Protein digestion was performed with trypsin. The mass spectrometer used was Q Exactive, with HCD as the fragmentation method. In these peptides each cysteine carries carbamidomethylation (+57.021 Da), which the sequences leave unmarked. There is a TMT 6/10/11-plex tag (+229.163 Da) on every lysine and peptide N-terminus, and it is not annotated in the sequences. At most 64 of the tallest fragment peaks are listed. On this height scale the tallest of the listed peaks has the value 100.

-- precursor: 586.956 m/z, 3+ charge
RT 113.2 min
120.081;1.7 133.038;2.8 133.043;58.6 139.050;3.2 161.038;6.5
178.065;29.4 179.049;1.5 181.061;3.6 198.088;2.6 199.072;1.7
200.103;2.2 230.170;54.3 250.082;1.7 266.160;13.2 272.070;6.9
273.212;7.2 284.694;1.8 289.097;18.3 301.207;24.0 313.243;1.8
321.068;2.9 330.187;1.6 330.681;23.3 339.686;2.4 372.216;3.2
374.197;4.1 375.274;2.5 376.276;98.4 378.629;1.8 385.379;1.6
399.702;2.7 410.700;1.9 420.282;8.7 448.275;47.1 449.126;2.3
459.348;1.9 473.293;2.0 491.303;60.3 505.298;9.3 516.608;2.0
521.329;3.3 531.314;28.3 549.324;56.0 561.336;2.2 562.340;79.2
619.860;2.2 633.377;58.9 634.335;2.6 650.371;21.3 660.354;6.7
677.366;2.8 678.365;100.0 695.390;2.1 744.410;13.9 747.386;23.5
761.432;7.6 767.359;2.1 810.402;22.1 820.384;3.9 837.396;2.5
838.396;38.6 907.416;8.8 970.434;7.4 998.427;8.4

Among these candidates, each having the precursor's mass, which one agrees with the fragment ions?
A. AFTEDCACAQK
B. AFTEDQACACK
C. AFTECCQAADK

The answer is C. Matched b and y ions stand at 5 for A, 6 for B and 11 for C.

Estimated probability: 99%
Peak assignments:
mz,ion
120.081,F immonium
133.043,C(cam) immonium
200.103,internal-QA
230.170,intact tag
273.212,a1
289.097,internal-CQ
301.207,b1
321.068,internal-CC
372.216,y5-H2O++
376.276,y1
420.282,a2
448.275,b2
449.126,internal-CCQ
473.293,y2-H2O
491.303,y2
521.329,a3
531.314,b3-H2O
549.324,b3
562.340,y3
633.377,y4
650.371,a4
660.354,b4-H2O
678.365,b4
744.410,y5-NH3
761.432,y5
810.402,a5
820.384,b5-H2O
838.396,b5
970.434,a6
998.427,b6